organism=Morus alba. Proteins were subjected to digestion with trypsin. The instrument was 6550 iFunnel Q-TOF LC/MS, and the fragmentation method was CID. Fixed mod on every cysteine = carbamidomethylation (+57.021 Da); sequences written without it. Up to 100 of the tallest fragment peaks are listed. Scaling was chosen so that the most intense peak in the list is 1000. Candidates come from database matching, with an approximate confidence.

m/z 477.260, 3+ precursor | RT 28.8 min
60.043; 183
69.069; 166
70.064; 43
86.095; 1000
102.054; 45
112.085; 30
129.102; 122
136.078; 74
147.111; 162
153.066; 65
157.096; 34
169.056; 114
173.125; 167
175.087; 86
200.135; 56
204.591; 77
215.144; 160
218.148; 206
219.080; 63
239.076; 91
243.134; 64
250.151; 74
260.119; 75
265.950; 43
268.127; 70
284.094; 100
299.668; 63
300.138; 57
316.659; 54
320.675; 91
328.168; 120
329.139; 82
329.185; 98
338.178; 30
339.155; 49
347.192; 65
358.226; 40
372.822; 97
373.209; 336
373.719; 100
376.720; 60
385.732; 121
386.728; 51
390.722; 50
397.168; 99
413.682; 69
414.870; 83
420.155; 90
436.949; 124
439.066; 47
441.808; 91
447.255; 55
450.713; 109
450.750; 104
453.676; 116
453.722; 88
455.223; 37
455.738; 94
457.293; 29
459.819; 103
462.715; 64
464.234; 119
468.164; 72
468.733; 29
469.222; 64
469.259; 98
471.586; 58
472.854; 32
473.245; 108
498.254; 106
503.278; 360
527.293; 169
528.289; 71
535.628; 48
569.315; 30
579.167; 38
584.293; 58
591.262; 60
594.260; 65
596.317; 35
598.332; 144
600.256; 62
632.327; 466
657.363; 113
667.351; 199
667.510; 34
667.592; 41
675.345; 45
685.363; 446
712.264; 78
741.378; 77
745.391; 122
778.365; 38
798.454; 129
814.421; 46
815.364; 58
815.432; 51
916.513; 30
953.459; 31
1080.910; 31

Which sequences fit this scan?
1) IREGAASIEGVEAK (0.99)

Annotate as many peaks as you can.
| m/z | ion |
|---|---|
| 60.043 | S immonium |
| 86.095 | L/I immonium |
| 102.054 | E immonium |
| 112.085 | R-NH3 immonium |
| 129.102 | y1-H2O |
| 147.111 | y1 |
| 157.096 | GV internal |
| 218.148 | y2 |
| 243.134 | IE internal |
| 299.668 | b6++ |
| 329.185 | y3-H2O |
| 347.192 | y3 |
| 373.209 | y7++ |
| 390.722 | b8-H2O++ |
| 455.738 | b9-NH3++ |
| 471.586 | parent-NH3+++ |
| 503.278 | y5 |
| 527.293 | b5 |
| 598.332 | b6 |
| 632.327 | y6 |
| 657.363 | a7 |
| 667.351 | b7-H2O |
| 685.363 | b7 |
| 798.454 | b8 |
| 814.421 | y8-H2O |

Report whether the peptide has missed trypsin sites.
Count: 1. Location: after R2.

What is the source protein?
NAD(P)H dehydrogenase (quinone) (L484_002936, W9SHP8, Morus notabilis), residues 23 to 36.

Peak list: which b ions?
b5, b6, b7 and b8.